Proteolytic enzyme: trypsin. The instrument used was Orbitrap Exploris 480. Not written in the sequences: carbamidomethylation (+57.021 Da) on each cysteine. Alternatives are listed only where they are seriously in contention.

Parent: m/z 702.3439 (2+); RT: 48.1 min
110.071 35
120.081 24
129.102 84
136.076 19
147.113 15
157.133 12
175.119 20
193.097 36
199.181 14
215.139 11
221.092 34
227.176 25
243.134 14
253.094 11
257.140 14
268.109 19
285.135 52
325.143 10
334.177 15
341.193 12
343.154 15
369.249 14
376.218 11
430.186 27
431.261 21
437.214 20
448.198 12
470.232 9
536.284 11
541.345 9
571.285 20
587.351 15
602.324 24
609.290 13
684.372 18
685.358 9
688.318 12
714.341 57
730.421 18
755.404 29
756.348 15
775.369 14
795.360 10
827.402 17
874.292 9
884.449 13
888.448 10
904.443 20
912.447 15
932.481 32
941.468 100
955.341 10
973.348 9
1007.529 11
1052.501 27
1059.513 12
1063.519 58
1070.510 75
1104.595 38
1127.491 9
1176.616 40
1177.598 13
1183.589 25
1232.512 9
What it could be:
1) GYLEGEALTEGHK, 99%
Calculated mass: 1402.6729 Da
Bonds covered: 10 of 12
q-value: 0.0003
Observed mass: 1402.673 Da
Fragment matches:
110.071 35 imm. H
120.081 24 unassigned
129.102 84 y(1)-H2O
136.076 19 imm. Y
147.113 15 y(1)
157.133 12 unassigned
175.119 20 unassigned
193.097 36 a(2)
199.181 14 unassigned
215.139 11 unassigned
221.092 34 b(2)
227.176 25 unassigned
243.134 14 unassigned
253.094 11 unassigned
257.140 14 unassigned
268.109 19 unassigned
285.135 52 unassigned
325.143 10 unassigned
334.177 15 b(3)
341.193 12 y(3)
343.154 15 unassigned
369.249 14 unassigned
376.218 11 unassigned
430.186 27 unassigned
431.261 21 unassigned
437.214 20 unassigned
448.198 12 unassigned
470.232 9 y(4)
536.284 11 unassigned
541.345 9 unassigned
571.285 20 y(5)
587.351 15 unassigned
602.324 24 unassigned
609.290 13 unassigned
684.372 18 y(6)
685.358 9 unassigned
688.318 12 unassigned
714.341 57 unassigned
730.421 18 unassigned
755.404 29 y(7)
756.348 15 unassigned
775.369 14 unassigned
795.360 10 unassigned
827.402 17 unassigned
874.292 9 unassigned
884.449 13 y(8)
888.448 10 unassigned
904.443 20 unassigned
912.447 15 unassigned
932.481 32 unassigned
941.468 100 y(9)
955.341 10 unassigned
973.348 9 unassigned
1007.529 11 unassigned
1052.501 27 y(10)-H2O
1059.513 12 unassigned
1063.519 58 unassigned
1070.510 75 y(10)
1104.595 38 unassigned
1127.491 9 unassigned
1176.616 40 unassigned
1177.598 13 unassigned
1183.589 25 y(11)
1232.512 9 unassigned